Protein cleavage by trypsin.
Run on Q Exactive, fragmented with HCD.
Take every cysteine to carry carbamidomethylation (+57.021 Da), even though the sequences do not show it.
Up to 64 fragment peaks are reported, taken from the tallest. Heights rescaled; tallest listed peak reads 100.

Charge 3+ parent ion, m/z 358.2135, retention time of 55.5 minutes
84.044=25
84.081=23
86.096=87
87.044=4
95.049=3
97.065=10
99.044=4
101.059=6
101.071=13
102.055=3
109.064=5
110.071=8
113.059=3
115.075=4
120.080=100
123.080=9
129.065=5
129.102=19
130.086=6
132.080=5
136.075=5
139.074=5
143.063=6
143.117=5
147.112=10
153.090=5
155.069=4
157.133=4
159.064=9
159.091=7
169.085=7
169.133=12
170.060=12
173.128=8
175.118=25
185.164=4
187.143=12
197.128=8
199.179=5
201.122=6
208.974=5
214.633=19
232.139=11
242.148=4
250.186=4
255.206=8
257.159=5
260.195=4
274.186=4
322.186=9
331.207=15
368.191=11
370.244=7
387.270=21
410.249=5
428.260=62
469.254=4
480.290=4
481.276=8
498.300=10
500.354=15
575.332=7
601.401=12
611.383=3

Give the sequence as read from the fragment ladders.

The precursor at m/z 358.2135, charge 3+, has a neutral mass of 1071.619 Da.

y ions, from the C-terminus, starting at water plus a proton (19.018):
y1 175.118: +156.100 = R
y2 232.139: +57.021 = G
y3 331.207: +99.068 = V
y4 428.260: +97.053 = P
y5 575.332: +147.072 = F
Step from the final y ion to the whole peptide (MH+): 497.29 = an unresolved gap

b series, N-terminal residue first, counted from a proton (1.007):
b? 257.159: +256.152 = a gap (could be K + Q, in either order)
b? 370.244: +113.085 = L/I
b? 498.300: +128.056 = Q

These singly charged ions give only part of the sequence: [256.152 Da]LQFPVGR. Each L may be isoleucine.

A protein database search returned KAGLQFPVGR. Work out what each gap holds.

Gap 256.152 -> KAG (256.154)
Calculated mass 1071.619 Da; observed 1071.619 Da.

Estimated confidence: 0.99
Assigned peaks: 175.12 y_1; 232.14 y_2; 331.21 y_3; 428.26 y_4; 214.63 y_4^2+; 575.33 y_5; 257.16 b_3; 370.24 b_4; 498.30 b_5; 410.25 y_4-H2O; 120.08 b_3-H2O^2+; 480.29 b_5-H2O; 481.28 b_5-NH3; 129.07 internal-AG; 169.13 internal-PV-CO; 197.13 internal-PV; 242.15 internal-LQ; 84.04 Q-NH3 immonium; 84.08 K-NH3 immonium; 86.10 L/I immonium; 101.07 Q immonium